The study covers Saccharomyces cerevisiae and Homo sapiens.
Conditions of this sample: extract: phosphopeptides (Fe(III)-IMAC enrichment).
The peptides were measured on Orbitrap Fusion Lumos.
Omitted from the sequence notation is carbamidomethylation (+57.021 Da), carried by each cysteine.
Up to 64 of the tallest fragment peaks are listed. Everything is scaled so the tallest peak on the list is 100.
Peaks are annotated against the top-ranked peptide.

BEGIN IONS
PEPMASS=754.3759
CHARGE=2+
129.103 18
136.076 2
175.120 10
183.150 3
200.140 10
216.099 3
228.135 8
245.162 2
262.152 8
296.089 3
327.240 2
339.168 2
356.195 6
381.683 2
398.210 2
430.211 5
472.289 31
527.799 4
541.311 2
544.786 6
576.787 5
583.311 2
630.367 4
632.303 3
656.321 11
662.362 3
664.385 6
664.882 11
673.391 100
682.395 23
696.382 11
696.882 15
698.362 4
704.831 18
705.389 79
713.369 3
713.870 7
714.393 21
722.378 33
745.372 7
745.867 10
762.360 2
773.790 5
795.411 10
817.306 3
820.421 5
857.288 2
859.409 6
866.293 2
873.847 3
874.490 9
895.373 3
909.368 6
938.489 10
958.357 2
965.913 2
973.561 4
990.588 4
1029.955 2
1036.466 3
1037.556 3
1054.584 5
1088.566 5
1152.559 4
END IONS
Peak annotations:
175.120: y_1
200.140: a_2
228.135: b_2
262.152: y_2
339.168: b_3-NH3
356.195: b_3
472.289: y_4
527.799: y_9-H3PO4++
541.311: y_5-H3PO4
544.786: y_9-CH4SO++
576.787: y_9++
632.303: y_10-NH3++
705.389: prec-H3PO4++
713.369: b_6
722.378: prec-CH4SO++
745.372: prec-H2O++
745.867: prec-NH3++
938.489: b_8-H3PO4
1036.466: b_8
1054.584: y_9-H3PO4
1088.566: y_9-CH4SO
1152.559: y_9
Matches:
- NLQPLM[+15.9949]RS[+79.9663]PISR - 99%
Mass error: -0.4 ppm
Explained intensity: 42%
Residues the ladder does not order: N1-L2, P4-M6, R7-S8, P9-I10